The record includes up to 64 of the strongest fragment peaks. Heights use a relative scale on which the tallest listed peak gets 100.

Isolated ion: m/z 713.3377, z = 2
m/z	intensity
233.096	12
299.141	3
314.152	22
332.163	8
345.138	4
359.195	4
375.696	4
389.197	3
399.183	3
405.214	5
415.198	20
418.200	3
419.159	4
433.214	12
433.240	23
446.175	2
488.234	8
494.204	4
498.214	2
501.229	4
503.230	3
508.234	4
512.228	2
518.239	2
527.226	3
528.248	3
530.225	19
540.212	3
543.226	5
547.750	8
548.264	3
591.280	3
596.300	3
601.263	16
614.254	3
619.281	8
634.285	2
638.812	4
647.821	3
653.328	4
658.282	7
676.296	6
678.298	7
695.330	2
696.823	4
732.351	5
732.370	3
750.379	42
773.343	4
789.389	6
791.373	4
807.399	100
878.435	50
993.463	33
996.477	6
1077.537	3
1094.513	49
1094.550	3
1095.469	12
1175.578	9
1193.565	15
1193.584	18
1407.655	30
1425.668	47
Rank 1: MTVTDAGPGYANTK
Certainty: 0.99
Mods: none
Chemical formula: C60H96N16O22S
Theoretical neutral mass: 1424.6606 Da
Error: +0.2 ppm
Explained intensity: 78%
Bond coverage: 10 of 13
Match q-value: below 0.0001
From protein: Pyruvate kinase (CCNA_02130, A0A0H3C915)
Species: Caulobacter vibrioides
Observed mass: 1424.661 Da
Residues the ladder does not order: A11-K14
Ion assignments: 433.240 is y4 | 596.300 is y5 | 653.328 is y6 | 750.379 is y7 | 375.696 is y7++ | 807.399 is y8 | 878.435 is y9 | 993.463 is y10 | 1094.513 is y11 | 547.750 is y11++ | 1193.584 is y12 | 647.821 is y13++ | 233.096 is b2 | 332.163 is b3 | 433.214 is b4 | 619.281 is b6 | 676.296 is b7 | 773.343 is b8 | 732.370 is y7-H2O | 789.389 is y8-H2O | 488.234 is y10-H2O++ | 1175.578 is y12-H2O | 638.812 is y13-H2O++ | 314.152 is b3-H2O | 415.198 is b4-H2O | 530.225 is b5-H2O | 601.263 is b6-H2O | 658.282 is b7-H2O | 405.214 is a4 | 591.280 is a6 | 1425.668 is prec | 345.138 is internal-TDAG

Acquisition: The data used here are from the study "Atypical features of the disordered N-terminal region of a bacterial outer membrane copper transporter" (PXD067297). The material is from Caulobacter vibrioides NA1000. The sample: strain: NA1000; medium: PYE. Proteolysis: trypsin. Mass spectrometer: timsTOF Pro.